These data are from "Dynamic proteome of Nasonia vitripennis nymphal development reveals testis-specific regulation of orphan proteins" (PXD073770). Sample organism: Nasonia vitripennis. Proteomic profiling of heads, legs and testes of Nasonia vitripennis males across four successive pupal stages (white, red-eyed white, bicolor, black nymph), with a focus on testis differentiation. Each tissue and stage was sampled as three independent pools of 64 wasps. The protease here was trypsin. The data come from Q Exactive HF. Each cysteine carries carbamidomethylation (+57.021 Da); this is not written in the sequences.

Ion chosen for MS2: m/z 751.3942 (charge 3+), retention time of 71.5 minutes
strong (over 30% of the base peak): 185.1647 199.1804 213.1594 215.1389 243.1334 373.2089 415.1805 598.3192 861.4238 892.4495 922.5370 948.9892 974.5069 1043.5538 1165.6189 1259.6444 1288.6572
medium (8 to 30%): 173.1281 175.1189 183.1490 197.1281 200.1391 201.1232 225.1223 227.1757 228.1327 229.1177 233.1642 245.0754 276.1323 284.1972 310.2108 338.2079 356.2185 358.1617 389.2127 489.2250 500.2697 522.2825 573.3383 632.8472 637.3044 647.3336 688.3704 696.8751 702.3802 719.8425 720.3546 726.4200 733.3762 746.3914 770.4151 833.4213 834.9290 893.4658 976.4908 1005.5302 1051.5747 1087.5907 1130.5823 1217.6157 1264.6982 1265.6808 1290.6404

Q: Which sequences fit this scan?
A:
* ELILDEFQVNEPVKPGAPEK (0.90)

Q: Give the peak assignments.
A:
a2 215.1389
b2-H2O 225.1223
b2 243.1334
b3-H2O 338.2079
b3 356.2185
int(LDE) 358.1617
y3 373.2089
y6 598.3192
y12++ 632.8472
y13-NH3++ 688.3704
y13++ 696.8751
y7 726.4200
y14++ 770.4151
y15++ 834.9290
y16++ 892.4495
y9 922.5370
y17++ 948.9892
y18++ 1005.5302
y10 1051.5747
y11 1165.6189
y12 1264.6982

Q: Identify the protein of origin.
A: Major facilitator superfamily (MFS) profile domain-containing protein (100122803, A0A7M7G7S4), residues 296 to 315.

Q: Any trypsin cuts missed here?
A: No.